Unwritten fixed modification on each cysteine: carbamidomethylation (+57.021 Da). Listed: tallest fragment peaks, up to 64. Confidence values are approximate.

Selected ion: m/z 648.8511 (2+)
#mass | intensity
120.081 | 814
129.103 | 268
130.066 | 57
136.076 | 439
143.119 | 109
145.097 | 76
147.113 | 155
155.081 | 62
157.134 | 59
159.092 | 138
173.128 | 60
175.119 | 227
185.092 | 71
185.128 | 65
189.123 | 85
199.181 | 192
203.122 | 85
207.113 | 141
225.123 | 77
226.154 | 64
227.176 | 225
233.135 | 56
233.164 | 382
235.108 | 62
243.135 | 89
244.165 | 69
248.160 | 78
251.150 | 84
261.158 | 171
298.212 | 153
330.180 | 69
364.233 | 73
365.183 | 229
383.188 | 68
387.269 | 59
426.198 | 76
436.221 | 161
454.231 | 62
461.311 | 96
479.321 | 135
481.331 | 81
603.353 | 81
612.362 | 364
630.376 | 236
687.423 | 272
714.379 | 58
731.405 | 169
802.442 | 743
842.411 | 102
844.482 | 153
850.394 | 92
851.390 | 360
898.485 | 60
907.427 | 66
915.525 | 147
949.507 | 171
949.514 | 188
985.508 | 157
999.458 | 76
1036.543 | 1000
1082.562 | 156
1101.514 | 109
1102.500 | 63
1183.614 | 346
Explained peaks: 175.12 (y1+ +R), 387.27 (y3+ +VL), 687.42 (y6+ +GKD), 802.44 (y7+ +D), 949.51 (y8+ +F), 1036.54 (y9+ +S), 1183.61 (y10+ +F), 261.16 (b2+ +IF), 330.18 (b3-H2O+), 233.16 (a2+), 120.08 (immonium F)
Proposed sequence: IFSFDGKDVLR
Conf.: confident, 99%
Alternatives: none
Modifications: none | Formula: C60H93N15O17 | Calculated mass: 1295.6874 Da | Bond coverage: 7 of 10 | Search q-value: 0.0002 | Source protein: Collagen alpha-1(XVIII) chain (COL18A1, P39060) | Organism: Homo sapiens | Order not fixed by the main ion series: G6-D8, V9-L10

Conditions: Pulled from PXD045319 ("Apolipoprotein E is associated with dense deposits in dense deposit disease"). The sample comes from Homo sapiens. Recorded for this sample: material: laser-microdissected glomeruli (FFPE kidney biopsy). The protease used was trypsin.